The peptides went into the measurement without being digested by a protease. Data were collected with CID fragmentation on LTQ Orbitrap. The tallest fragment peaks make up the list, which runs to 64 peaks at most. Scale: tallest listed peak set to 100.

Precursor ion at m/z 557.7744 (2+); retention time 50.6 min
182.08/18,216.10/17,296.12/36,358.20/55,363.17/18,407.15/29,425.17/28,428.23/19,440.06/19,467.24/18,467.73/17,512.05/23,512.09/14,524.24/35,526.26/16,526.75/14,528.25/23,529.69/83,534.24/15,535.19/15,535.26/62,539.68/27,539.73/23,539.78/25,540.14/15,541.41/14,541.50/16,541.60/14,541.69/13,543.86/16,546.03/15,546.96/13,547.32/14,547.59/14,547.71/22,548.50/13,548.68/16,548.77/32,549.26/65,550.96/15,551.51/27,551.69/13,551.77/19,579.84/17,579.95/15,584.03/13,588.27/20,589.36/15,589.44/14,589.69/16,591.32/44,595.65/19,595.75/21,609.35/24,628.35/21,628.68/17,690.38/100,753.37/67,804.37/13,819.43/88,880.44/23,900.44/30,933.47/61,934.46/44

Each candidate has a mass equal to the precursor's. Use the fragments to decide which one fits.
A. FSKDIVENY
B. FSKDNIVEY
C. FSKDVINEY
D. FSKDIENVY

(A)
Count of matched b and y ions: 10 for A, 4 for B, 6 for C and 6 for D.

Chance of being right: 99%
Fragment ions: [(182.08, "y1"), (296.12, "y2"), (407.15, "y3-H2O"), (425.17, "y3"), (467.24, "b8++"), (524.24, "y4"), (548.77, "precursor-H2O++"), (549.26, "precursor-NH3++"), (591.32, "b5"), (690.38, "b6"), (819.43, "b7"), (880.44, "y7"), (933.47, "b8")]